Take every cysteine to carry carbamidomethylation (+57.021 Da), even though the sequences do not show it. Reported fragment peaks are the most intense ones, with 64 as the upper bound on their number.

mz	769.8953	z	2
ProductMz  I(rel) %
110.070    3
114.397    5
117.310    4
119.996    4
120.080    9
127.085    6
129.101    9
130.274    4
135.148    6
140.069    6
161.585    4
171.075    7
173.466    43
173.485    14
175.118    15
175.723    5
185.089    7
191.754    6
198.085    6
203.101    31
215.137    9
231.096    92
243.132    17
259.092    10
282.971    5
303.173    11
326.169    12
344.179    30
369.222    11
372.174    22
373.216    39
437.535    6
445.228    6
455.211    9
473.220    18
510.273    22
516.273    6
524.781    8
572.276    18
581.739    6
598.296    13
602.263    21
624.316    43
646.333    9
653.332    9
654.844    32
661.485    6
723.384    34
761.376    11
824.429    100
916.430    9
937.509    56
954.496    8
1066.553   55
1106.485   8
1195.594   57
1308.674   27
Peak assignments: 175.118 y1 +R, 373.216 y3 +PT, 510.273 y4 +H, 624.316 y5 +N, 723.384 y6 +V, 824.429 y7 +T, 937.509 y8 +I, 1066.553 y9 +E, 1195.594 y10 +E, 598.296 y10^2+, 1308.674 y11 +L, 654.844 y11^2+, 231.096 b2 +TE, 344.179 b3 +L, 473.220 b4 +E, 602.263 b5 +E, 646.333 y11-NH3^2+, 326.169 b3-H2O, 455.211 b4-H2O, 203.101 a2, 445.228 a4, 761.376 precursor-NH3^2+, 215.137 internal-IT, 243.132 internal-EL, 259.092 internal-EE, 372.174 internal-ELE, 110.070 imm H
Leading candidate: TELEEITVNHPTR
Confidence: 99%
Other possibilities: nothing close
Mods: none | Molecular formula: C65H107N19O24 | Calculated mass: 1537.7736 Da | Protein: NADH-cytochrome b5 reductase (ROHU_025578, A0A498MRR5) | Location: 221-233 | Protein's organism: Labeo rohita | Precursor neutral mass: 1537.776 Da | Order taken from the database: T1-E2, P11-T12

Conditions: Sample: Labeo rohita. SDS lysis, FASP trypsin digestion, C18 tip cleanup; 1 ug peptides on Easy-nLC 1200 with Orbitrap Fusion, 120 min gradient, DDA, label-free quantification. Sample conditions: material: intestine tissue; treatment: vehicle (PBS injection); time: 48 hours post infection. The proteins underwent trypsin digestion. Setup: Orbitrap Fusion, HCD.